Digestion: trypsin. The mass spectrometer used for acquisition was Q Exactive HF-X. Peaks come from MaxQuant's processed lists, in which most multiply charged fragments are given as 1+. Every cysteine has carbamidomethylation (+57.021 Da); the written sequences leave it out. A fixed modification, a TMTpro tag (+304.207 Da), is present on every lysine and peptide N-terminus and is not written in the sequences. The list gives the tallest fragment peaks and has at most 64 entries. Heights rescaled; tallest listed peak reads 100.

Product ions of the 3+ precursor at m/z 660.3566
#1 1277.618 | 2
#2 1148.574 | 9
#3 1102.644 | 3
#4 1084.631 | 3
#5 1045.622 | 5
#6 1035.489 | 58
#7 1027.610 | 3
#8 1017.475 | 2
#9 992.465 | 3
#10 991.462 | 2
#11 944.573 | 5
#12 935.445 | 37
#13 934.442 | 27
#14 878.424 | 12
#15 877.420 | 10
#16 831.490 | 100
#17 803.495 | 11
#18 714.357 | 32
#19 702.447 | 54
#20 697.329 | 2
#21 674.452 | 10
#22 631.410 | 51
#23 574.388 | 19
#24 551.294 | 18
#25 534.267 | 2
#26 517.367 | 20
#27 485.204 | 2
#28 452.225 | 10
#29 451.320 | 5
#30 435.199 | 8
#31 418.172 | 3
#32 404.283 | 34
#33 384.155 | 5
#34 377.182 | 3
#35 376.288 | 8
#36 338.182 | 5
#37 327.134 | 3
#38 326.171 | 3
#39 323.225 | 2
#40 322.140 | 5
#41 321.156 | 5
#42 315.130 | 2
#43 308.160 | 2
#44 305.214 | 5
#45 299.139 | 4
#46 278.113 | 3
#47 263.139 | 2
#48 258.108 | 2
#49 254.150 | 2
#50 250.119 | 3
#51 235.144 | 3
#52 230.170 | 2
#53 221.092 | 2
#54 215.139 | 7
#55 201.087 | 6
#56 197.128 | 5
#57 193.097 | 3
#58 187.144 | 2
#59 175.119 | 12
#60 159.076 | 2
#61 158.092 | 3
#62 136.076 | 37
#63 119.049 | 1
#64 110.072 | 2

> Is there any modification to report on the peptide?
No reportable modification.

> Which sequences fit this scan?
VIGGAEITGYYVNYR (99%)

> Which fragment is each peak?
* 831.490 = b6
* 1035.489 = y8
* 702.447 = b5
* 631.410 = b4
* 136.076 = immonium Y
* 404.283 = b1
* 714.357 = y5
* 934.442 = y7
* 517.367 = b2
* 574.388 = b3
* 551.294 = y4
* 175.119 = y1
* 803.495 = a6
* 452.225 = y3
* 877.420 = y6
* 674.452 = a5
* 1148.574 = y9
* 376.288 = a1
* 435.199 = y3-NH3
* 215.139 = int(IT)
* 201.087 = int(AE)
* 322.140 = int(TGY)
* 321.156 = y2-NH3
* 305.214 = intact tag
* 1045.622 = b8
* 338.182 = y2
* 944.573 = b7
* 384.155 = int(GYY)
* 197.128 = int(IT-H2O)
* 299.139 = int(YY-CO)
* 377.182 = int(YVN)
* 1027.610 = b8-H2O
* 250.119 = int(NY-CO)
* 278.113 = int(NY)
* 193.097 = int(GY-CO)
* 158.092 = y1-NH3
* 235.144 = int(YV-CO)
* 327.134 = int(YY)
* 1102.644 = b9
* 1084.631 = b9-H2O
* 159.076 = int(TG)
* 187.144 = int(IT-CO)
* 1017.475 = y8-H2O
* 315.130 = int(GGAE)
* 263.139 = int(YV)
* 534.267 = y4-NH3
* 258.108 = int(GAE)
* 485.204 = int(TGYY)
* 1277.618 = y10
* 221.092 = int(GY)
* 697.329 = y5-NH3